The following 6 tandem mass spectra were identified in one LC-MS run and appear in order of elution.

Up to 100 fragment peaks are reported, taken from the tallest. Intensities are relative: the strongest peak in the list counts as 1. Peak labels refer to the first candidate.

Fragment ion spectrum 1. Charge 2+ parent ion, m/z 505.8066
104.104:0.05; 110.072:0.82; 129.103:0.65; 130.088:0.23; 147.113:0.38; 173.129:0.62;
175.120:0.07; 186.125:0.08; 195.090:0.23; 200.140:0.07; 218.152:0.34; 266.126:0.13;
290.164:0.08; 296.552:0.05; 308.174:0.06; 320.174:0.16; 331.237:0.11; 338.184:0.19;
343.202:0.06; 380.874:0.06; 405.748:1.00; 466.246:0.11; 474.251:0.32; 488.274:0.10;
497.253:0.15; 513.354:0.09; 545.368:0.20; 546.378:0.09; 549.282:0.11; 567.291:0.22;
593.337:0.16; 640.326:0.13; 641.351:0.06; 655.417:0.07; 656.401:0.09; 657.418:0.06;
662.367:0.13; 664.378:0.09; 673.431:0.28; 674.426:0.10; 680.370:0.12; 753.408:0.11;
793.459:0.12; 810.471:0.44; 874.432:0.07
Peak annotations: 110.072 is H immonium, 129.103 is y1-H2O, 130.088 is y1-NH3, 147.113 is y1, 173.129 is a2, 200.140 is y2-H2O, 218.152 is y2, 266.126 is HQ internal, 320.174 is b3-H2O, 331.237 is y3, 338.184 is b3, 343.202 is QTI internal, 405.748 is y7^2, 466.246 is b4, 545.368 is y5, 549.282 is b5-H2O, 567.291 is b5, 655.417 is y6-H2O, 656.401 is y6-NH3, 662.367 is b6-H2O, 673.431 is y6, 680.370 is b6, 793.459 is b7
Putative IDs:
  SIHQTILAK: high
Chemical formula: C45H79N13O13
Calculated monoisotopic mass: 1009.5920 Da
Error: +6.5 ppm
Bond coverage: 7 of 8
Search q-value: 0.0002
From protein: Endonuclease MutS2 (mutS2, A0A4P6HK61)
Location: 159-167

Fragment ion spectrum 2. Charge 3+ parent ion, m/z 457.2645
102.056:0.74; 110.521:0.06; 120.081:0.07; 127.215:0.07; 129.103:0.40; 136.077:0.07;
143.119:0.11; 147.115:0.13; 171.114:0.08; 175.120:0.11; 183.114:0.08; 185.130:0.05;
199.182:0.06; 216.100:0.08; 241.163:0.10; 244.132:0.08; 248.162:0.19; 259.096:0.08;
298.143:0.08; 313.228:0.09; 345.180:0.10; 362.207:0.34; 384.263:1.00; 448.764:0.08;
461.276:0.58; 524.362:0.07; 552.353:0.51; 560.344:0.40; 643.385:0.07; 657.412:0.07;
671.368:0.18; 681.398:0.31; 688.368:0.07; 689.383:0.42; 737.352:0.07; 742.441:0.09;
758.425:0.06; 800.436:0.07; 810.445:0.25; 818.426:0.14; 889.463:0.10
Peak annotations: 102.056 is E immonium, 129.103 is y1-H2O, 147.115 is y1, 183.114 is b2-NH3, 185.130 is AL internal, 216.100 is NT internal, 241.163 is b5^2, 248.162 is y2, 259.096 is EE internal, 298.143 is PAE internal, 313.228 is b3, 345.180 is y3-NH3, 362.207 is y3, 384.263 is b4, 461.276 is y4, 524.362 is a6, 552.353 is b6, 560.344 is y5, 671.368 is y6-H2O, 681.398 is b7, 689.383 is y6, 800.436 is y7-H2O, 810.445 is b8, 818.426 is y7, 889.463 is y8
Putative IDs:
  KALAPAEEVVNTK: high
Chemical formula: C60H104N16O20
Calculated monoisotopic mass: 1368.7613 Da
Error: +7.6 ppm
Bond coverage: 10 of 12
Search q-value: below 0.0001
From protein: RNA polymerase sigma factor SigA (sigA, A0A4P6I173)
Location: 502-514

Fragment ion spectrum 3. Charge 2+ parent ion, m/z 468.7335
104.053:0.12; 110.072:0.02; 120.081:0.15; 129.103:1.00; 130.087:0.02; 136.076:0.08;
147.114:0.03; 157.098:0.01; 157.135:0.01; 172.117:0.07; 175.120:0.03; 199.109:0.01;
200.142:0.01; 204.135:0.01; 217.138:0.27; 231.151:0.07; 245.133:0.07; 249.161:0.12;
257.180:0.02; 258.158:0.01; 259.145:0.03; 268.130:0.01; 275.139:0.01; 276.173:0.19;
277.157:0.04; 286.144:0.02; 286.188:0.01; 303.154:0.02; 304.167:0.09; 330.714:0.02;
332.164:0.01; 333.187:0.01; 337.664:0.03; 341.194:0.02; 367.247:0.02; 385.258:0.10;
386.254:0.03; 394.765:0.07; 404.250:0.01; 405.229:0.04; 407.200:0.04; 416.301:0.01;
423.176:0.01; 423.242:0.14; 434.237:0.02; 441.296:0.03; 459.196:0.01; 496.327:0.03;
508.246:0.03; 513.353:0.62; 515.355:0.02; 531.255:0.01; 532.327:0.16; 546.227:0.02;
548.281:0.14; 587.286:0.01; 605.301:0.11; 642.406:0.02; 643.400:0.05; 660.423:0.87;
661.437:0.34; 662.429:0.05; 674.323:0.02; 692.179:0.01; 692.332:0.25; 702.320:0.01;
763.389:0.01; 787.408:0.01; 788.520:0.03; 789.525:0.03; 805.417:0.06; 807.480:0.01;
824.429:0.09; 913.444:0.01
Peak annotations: 104.053 is M immonium, 129.103 is y1-H2O, 130.087 is y1-NH3, 147.114 is y1, 217.138 is a2, 245.133 is b2, 303.154 is y5^2, 304.167 is a3, 332.164 is b3, 337.664 is y6-H2O^2, 407.200 is y3, 508.246 is y4, 587.286 is y5-H2O, 605.301 is y5, 674.323 is y6-H2O, 692.332 is y6, 787.408 is y7-H2O, 805.417 is y7
Putative IDs:
  MLSPTMEK: high
Chemical formula: C39H69N9O13S2
Calculated monoisotopic mass: 935.4456 Da
Error: +7.3 ppm
Bond coverage: 6 of 7
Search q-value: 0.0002
From protein: Ferritin (C3Y92_07995, A0A4P6HJX0)
Location: 1-8

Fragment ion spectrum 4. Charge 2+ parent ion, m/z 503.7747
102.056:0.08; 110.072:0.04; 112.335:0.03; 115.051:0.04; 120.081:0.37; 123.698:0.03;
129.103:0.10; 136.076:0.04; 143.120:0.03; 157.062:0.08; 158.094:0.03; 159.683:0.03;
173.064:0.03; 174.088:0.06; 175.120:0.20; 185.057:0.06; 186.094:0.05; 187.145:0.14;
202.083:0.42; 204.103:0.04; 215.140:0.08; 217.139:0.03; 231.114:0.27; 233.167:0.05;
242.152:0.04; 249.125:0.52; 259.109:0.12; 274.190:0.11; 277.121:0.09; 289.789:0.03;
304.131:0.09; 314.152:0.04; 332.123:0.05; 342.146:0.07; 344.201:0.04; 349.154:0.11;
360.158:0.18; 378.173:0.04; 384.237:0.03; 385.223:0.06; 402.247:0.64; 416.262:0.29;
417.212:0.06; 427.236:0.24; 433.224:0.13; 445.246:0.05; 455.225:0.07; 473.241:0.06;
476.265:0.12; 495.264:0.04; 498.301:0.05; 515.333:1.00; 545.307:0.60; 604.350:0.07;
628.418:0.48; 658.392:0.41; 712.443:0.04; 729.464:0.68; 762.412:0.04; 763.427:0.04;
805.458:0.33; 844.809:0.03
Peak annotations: 102.056 is E immonium, 120.081 is F immonium, 158.094 is y1-NH3, 174.088 is a2, 175.120 is y1, 185.057 is b2-NH3, 202.083 is b2, 242.152 is GLA internal, 332.123 is b3-NH3, 349.154 is b3, 416.262 is y4, 545.307 is y5, 658.392 is y6, 805.458 is y7
Putative IDs:
  SNFLEGLAR: high
Chemical formula: C44H71N13O14
Calculated monoisotopic mass: 1005.5243 Da
Error: +10.4 ppm
Bond coverage: 5 of 8
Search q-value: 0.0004
From protein: Metallophosphoesterase (C3Y92_04005, A0A4P6HHH2)
Location: 266-274

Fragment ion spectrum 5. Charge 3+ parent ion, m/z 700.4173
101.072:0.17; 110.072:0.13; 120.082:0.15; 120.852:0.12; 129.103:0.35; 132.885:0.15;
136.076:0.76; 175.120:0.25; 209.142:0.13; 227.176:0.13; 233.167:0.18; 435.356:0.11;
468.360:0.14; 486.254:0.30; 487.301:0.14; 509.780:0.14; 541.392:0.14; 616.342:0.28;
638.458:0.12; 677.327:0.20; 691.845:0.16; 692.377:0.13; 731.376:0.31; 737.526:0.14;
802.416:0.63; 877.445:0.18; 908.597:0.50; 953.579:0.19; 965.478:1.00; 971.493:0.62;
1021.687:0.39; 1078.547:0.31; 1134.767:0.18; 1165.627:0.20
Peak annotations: 136.076 is Y immonium, 175.120 is y1, 227.176 is IL internal, 468.360 is b4, 487.301 is y5, 616.342 is y6, 638.458 is b6, 731.376 is y7, 737.526 is b7, 802.416 is y8, 908.597 is b9, 965.478 is y9, 1021.687 is b10, 1078.547 is y10, 1134.767 is b11
Putative IDs:
  KILILGVGNILYADEGVGVR: high
Chemical formula: C96H163N25O27
Calculated monoisotopic mass: 2098.2150 Da
Error: +7.2 ppm
Bond coverage: 11 of 19
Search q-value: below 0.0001
From protein: HyaD/HybD family hydrogenase maturation endopeptidase (hybD, A0A4P6HLZ9)
Location: 7-26

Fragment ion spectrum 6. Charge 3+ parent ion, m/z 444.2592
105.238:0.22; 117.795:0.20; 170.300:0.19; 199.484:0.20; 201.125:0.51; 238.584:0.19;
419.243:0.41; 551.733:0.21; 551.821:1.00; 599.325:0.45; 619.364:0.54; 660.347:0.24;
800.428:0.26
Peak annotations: 201.125 is a2, 419.243 is y3, 551.821 is y9^2, 599.325 is b5, 619.364 is y5
Putative IDs:
  DLDRVLSLFPR: fairly high
Chemical formula: C60H99N17O17
Calculated monoisotopic mass: 1329.7405 Da
Error: +11.5 ppm
Bond coverage: 4 of 10
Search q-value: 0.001
From protein: ABC transporter ATP-binding protein (C3Y92_15005, A0A4P6HP46)
Location: 121-131

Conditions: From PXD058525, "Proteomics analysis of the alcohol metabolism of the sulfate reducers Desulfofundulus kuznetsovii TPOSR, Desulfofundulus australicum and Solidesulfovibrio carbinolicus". Conditions of this sample: material: cells; genotype: wild type; treatment: electron donor: ethanol; dose: 20 mM; medium: sulfate basal medium with cobalt and vitamin B12; time: mid-exponential phase. For digestion, trypsin was used. Tandem mass spectra were obtained on Orbitrap Exploris 480 by means of HCD fragmentation.